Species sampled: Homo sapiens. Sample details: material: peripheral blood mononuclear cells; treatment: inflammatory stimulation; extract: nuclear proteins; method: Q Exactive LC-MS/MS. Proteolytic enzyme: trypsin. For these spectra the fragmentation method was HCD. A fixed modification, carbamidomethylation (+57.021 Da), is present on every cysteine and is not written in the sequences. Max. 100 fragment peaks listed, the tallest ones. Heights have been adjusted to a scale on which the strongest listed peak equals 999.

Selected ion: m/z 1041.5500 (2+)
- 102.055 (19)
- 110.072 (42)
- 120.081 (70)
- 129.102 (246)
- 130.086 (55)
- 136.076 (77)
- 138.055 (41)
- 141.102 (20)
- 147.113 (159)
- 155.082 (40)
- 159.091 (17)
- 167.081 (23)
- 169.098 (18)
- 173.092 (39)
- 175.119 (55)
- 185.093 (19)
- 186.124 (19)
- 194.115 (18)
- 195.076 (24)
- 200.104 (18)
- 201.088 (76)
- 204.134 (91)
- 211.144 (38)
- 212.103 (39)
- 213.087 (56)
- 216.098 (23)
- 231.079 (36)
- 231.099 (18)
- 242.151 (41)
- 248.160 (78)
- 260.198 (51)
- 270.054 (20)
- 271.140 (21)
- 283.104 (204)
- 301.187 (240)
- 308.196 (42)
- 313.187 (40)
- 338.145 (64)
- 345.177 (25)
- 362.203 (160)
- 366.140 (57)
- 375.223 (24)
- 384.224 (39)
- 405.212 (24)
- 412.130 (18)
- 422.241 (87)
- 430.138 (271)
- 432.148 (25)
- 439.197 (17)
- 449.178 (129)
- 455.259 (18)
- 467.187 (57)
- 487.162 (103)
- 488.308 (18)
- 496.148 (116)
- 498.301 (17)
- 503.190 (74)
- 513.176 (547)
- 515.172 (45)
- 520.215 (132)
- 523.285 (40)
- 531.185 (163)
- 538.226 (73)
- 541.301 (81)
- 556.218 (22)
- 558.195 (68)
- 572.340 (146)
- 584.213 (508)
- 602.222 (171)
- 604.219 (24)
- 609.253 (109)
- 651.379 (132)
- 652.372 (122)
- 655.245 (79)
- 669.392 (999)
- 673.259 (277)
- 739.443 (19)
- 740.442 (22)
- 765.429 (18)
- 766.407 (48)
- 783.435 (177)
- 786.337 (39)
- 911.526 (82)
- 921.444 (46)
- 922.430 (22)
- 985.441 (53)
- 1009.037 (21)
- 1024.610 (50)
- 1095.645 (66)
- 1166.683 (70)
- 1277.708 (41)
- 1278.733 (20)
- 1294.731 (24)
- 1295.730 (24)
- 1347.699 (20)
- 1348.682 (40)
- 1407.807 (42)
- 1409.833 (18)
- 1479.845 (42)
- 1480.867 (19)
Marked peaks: [(669.392, "y6"), (129.102, "y1-H2O"), (283.104, "b3-H2O"), (783.435, "y7"), (362.203, "y3"), (147.113, "y1"), (572.340, "y5"), (651.379, "y6-H2O"), (652.372, "y6-NH3"), (422.241, "internal NPPI"), (911.526, "y8"), (248.160, "y2"), (1166.683, "y11"), (1095.645, "y10"), (130.086, "y1-NH3"), (1024.610, "y9"), (766.407, "y7-NH3"), (1407.807, "y13"), (308.196, "internal PPI"), (1277.708, "y12-NH3"), (313.187, "internal ALQ"), (523.285, "internal PPINT"), (384.224, "internal AALQ"), (432.148, "b4"), (345.177, "y3-NH3"), (1295.730, "y12 isotope"), (1294.731, "y12"), (271.140, "internal QAA"), (102.055, "a1"), (765.429, "y7-H2O")]
Call: Q[Deamidated]GNMTAALQAALKNPPINTK, 0.95
Explained intensity: 40%; Cleavages seen: 13 of 19; Protein: Actin-related protein 2/3 complex subunit 5 (ARPC5, O15511); Position in protein: 48-67; Taxon: Homo sapiens